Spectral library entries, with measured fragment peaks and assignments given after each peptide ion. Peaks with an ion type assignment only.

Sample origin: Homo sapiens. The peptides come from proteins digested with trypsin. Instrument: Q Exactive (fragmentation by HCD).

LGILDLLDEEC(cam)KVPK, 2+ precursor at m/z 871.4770
102.056 [13] "E immonium",
129.103 [39] "y(1)-18",
130.087 [7] "y(1)-17",
133.044 [6] "C(cam) immonium",
143.118 [10] "a(2)",
147.113 [22] "y(1)",
171.113 [14] "b(2)",
226.156 [17] "y(2)-18",
244.166 [100] "y(2)",
284.198 [45] "b(3)",
342.205 [15] "internal-ILD",
343.238 [8] "y(3)",
369.287 [8] "a(4)",
397.283 [7] "b(4)",
399.225 [19] "internal-GILD",
494.298 [9] "b(5)-18",
512.311 [27] "b(5)",
625.396 [13] "b(6)",
673.338 [6] "y(11)^2+",
729.882 [16] "y(12)^2+",
814.928 [6] "y(14)^2+",
862.473 [9] "p-18^2+",
889.453 [12] "y(7)",
1004.476 [24] "y(8)",
1117.555 [25] "y(9)",
1230.643 [13] "y(10)",
1345.672 [17] "y(11)",
1458.751 [7] "y(12)",
1498.785 [17] "b(13)"
Match confidence: 99%